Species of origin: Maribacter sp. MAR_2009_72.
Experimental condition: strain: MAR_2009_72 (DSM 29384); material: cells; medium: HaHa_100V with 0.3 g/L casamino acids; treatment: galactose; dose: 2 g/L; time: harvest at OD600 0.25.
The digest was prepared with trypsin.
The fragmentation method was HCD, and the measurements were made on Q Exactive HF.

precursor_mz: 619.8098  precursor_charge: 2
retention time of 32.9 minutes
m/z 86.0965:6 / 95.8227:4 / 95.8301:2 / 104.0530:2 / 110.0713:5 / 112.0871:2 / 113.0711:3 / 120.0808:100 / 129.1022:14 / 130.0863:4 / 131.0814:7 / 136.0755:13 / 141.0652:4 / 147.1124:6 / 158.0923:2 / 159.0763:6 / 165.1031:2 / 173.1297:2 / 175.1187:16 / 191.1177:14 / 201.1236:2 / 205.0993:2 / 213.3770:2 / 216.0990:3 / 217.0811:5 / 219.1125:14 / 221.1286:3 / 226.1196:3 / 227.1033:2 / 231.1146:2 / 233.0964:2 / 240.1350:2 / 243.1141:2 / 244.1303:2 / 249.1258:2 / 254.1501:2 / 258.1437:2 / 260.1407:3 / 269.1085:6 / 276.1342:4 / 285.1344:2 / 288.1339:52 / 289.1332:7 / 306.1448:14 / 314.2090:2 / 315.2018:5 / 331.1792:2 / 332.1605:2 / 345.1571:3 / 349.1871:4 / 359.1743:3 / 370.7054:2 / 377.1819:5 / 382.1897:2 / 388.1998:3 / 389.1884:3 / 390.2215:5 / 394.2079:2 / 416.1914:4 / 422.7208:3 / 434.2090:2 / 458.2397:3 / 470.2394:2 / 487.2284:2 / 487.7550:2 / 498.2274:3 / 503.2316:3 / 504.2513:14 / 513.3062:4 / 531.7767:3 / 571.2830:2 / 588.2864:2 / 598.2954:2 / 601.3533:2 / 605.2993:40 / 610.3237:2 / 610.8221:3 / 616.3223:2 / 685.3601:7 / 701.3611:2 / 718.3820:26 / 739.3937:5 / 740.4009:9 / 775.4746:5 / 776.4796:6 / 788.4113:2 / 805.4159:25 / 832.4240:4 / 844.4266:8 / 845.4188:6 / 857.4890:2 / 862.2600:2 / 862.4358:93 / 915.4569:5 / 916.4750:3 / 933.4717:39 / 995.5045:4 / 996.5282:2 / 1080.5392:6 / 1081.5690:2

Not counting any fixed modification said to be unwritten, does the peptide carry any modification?
Nope.

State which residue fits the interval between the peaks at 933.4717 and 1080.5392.
The observed gap, 147.0675, agrees with the residue mass of phenylalanine (F), 147.0684.

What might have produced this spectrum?
GTFAGSLTNTNR, 0.99

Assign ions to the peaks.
{"immonium L/I": 86.10, "immonium R-NH3": 112.09, "immonium F": 120.08, "a2": 131.08, "b2-H2O": 141.07, "y1-NH3": 158.09, "b2": 159.08, "SL-CO internal": 173.13, "y1": 175.12, "FA-CO internal": 191.12, "SL internal": 201.12, "TN internal": 216.10, "FA internal": 219.11, "GSL-H2O internal": 240.14, "GSL internal": 258.14, "FAG internal": 276.13, "b3-H2O": 288.13, "b3": 306.14, "a4": 349.19, "b4-H2O": 359.17, "b4": 377.18, "y7-H2O^2": 394.21, "b5-H2O": 416.19, "y8-H2O^2": 422.72, "y9-H2O^2": 458.24, "y4-NH3": 487.23, "y4": 504.25, "y5": 605.30, "y6-NH3": 701.36, "y6": 718.38, "y7": 805.42, "y8-H2O": 844.43, "y8": 862.44, "y9-H2O": 915.46, "y9": 933.47, "y10": 1080.54}

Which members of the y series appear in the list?
y1, y4, y5, y6, y7, y8, y9 and y10.